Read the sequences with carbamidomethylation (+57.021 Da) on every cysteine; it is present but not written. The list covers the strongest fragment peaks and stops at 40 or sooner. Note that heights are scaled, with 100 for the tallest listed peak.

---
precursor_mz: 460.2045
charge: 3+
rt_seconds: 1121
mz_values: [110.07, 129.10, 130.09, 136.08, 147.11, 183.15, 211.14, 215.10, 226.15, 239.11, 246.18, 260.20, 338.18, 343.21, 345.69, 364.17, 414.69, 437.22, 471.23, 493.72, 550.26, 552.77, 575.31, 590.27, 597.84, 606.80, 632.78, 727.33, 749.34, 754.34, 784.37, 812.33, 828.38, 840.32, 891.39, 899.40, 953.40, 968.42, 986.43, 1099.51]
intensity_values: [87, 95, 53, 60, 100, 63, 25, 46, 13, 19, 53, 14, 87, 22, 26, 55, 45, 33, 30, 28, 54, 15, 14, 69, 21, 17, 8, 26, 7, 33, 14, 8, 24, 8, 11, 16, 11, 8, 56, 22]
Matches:
  NCYLTHCSPAR (near certain, 99%)
Modifications: only the fixed ones
Calculated monoisotopic mass: 1377.5918 Da
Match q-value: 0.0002
Protein: RNA polymerase II-associated protein 1 (RPAP1, Q9BWH6)
Location: 1057-1067
Measured neutral mass: 1377.592 Da
Order taken from the database: C7-S8, P9-R11
Fragment assignments: 110.07: imm H; 136.08: imm Y; 343.21: y3+; 364.17: y6++; 414.69: y7++; 471.23: y8++; 552.77: y9++; 590.27: y5+; 632.78: y10++; 727.33: y6+; 828.38: y7+

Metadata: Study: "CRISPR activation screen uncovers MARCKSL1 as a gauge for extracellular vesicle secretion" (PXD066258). Organism of origin: Homo sapiens. Proteolytic enzyme: trypsin. For these spectra the fragmentation method was HCD.